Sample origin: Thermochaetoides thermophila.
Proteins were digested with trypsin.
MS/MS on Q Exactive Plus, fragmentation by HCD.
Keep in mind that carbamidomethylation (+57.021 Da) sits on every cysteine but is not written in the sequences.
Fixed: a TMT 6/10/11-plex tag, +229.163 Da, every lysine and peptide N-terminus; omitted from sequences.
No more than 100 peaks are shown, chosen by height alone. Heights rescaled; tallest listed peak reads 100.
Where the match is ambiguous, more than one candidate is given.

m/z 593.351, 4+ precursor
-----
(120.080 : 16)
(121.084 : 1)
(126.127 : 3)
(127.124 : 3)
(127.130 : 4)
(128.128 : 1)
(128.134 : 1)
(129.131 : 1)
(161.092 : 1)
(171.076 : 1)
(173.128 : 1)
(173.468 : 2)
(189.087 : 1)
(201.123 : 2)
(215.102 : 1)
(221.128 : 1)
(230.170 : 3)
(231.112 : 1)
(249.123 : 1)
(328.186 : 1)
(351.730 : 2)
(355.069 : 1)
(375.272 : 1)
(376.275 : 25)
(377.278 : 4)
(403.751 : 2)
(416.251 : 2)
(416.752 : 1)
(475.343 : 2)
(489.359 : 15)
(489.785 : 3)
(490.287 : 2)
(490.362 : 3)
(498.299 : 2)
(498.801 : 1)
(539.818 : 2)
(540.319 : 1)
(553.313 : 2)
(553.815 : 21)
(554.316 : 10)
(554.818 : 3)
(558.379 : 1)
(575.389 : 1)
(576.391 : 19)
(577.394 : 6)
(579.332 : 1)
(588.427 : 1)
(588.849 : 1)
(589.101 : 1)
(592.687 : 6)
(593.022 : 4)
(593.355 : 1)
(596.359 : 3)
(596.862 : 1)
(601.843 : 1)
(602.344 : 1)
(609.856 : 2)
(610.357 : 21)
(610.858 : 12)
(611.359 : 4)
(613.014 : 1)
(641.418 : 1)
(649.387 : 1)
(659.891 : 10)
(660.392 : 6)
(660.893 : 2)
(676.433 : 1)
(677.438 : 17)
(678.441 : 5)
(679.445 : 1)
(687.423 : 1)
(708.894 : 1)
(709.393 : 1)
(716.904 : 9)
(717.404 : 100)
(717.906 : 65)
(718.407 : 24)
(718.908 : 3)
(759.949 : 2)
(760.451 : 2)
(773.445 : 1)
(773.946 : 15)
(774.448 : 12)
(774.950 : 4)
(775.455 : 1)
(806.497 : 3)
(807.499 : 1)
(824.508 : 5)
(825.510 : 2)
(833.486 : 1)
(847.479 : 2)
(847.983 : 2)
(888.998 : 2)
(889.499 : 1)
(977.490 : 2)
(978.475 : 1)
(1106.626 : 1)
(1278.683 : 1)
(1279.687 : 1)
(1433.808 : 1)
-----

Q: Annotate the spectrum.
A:
376.275	y1 +K
489.359	y2 +L
576.391	y3 +S
677.438	y4 +T
824.508	y5 +F
351.730	b2 2+ +KD
416.251	b3 2+ +E
489.785	b4 2+ +F
1106.626	b5 +Q
553.815	b5 2+
610.357	b6 2+ +L
659.891	b7 2+ +V
1433.808	b8 +D
717.404	b8 2+
773.946	b9 2+ +I
847.479	b10 2+ +F
558.379	y3-H2O
806.497	y5-H2O
403.751	y5-H2O 2+
601.843	b6-NH3 2+
708.894	b8-NH3 2+
888.998	b11-H2O 2+
588.849	precursor-H2O 4+
589.101	precursor-NH3 4+
593.355	precursor 4+
161.092	TS-CO internal
171.076	TS-H2O internal
173.128	SL-CO internal
189.087	TS internal
201.123	SL internal
215.102	VD internal
221.128	FT-CO internal
231.112	FT-H2O internal
249.123	FT internal
328.186	LVD internal
120.080	F immonium
230.170	tag ion
126.127	tag reporter
127.124	tag reporter
127.130	tag reporter
128.128	tag reporter
128.134	tag reporter
129.131	tag reporter
121.084	F immonium isotope
377.278	y1 isotope
416.752	b3 2+ isotope
490.287	b4 2+ isotope
490.362	y2 isotope
554.316	b5 2+ isotope
554.818	b5 2+ 2nd isotope
577.394	y3 isotope
602.344	b6-NH3 2+ isotope
610.858	b6 2+ isotope
611.359	b6 2+ 2nd isotope
660.392	b7 2+ isotope
660.893	b7 2+ 2nd isotope
678.441	y4 isotope
679.445	y4 2nd isotope
709.393	b8-NH3 2+ isotope
717.906	b8 2+ isotope
718.407	b8 2+ 2nd isotope
718.908	b8 2+ 3rd isotope
774.448	b9 2+ isotope
774.950	b9 2+ 2nd isotope
775.455	b9 2+ 3rd isotope
807.499	y5-H2O isotope
825.510	y5 isotope
847.983	b10 2+ isotope
889.499	b11-H2O 2+ isotope

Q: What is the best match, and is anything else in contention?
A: KDEFQLVDIFTSLK - 99%

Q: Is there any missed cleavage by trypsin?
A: 1 missed, following K1.

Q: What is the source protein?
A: Uncharacterized protein (CTHT_0020030, G0S382, Chaetomium thermophilum), residues 504 to 517.

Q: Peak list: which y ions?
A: y1, y2, y3, y4 and y5.